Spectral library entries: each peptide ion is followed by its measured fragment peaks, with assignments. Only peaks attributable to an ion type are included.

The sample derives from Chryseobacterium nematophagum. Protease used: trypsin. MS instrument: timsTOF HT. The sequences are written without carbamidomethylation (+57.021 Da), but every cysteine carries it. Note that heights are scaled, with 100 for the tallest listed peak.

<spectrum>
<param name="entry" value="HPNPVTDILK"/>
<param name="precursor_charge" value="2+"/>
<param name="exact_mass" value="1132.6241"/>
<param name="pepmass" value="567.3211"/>
<productMz>1133.635 996.576 987.531 970.501 969.512 899.522 882.489 874.446 856.432 846.450 785.476 761.356 743.345 688.425 646.326 639.367 589.358 545.283 526.284 413.201 408.226 373.278 331.151 260.193 235.119</productMz>
<int>100.0 62.9 4.4 3.6 5.3 29.1 12.6 28.1 21.5 7.2 60.3 39.1 36.2 3.9 6.0 4.7 10.9 5.7 5.4 8.6 4.5 5.3 19.6 7.2 8.5</int>
<label>"prec" "y9" "b9" "b9-17" "b9-18" "y8" "y8-17" "b8" "b8-18" "a8" "y7" "b7" "b7-18" "y6" "b6" "internal PVTDIL" "y5" "b5" "internal PVTDI" "internal PVTD" "internal PNPV" "y3" "b3-18" "y2" "b2"</label>
</spectrum>
Assignment confidence: 99%

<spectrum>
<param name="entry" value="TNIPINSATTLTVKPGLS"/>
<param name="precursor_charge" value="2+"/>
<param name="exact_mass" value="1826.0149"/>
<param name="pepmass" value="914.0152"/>
<productMz>1611.923 1498.849 1480.828 1288.699 1174.676 1087.630 1016.605 905.515 861.479 814.502 811.436 749.927 740.401 701.423 600.375 584.304 539.320 501.304 483.257 426.234 373.205 329.181 301.184</productMz>
<int>22.4 37.5 27.2 16.0 7.8 13.5 21.9 11.2 7.2 11.2 7.5 100.0 13.1 26.4 10.7 9.2 10.5 30.5 8.9 8.9 23.8 7.1 6.1</int>
<label>"y16" "y15" "y15-18" "y13" "y12" "y11" "y10" "prec-17^2" "b17^2" "y8" "b8" "y15^2" "b7" "y7" "y6" "internal PINSAT" "b5" "y5" "internal PINSA" "b4" "y4" "b3" "a3"</label>
</spectrum>
Assignment confidence: 99%

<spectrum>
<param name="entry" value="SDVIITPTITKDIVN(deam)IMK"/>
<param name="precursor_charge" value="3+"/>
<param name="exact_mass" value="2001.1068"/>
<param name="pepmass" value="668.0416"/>
<productMz>1800.064 1700.991 1569.903 1474.822 1373.775 1175.662 1062.570 794.454 737.911 729.402 728.916 718.422 678.383 638.866 415.214 302.136</productMz>
<int>18.3 100.0 7.1 66.3 77.5 3.6 3.4 60.2 43.9 3.2 5.3 3.4 3.2 2.4 7.4 11.7</int>
<label>"y16" "y15" "y14-18" "y13" "y12" "y10" "y9" "y14^2" "y13^2" "y13-17^2" "y13-18^2" "y6" "y12-18^2" "y11^2" "b4" "b3"</label>
</spectrum>
Assignment confidence: 90%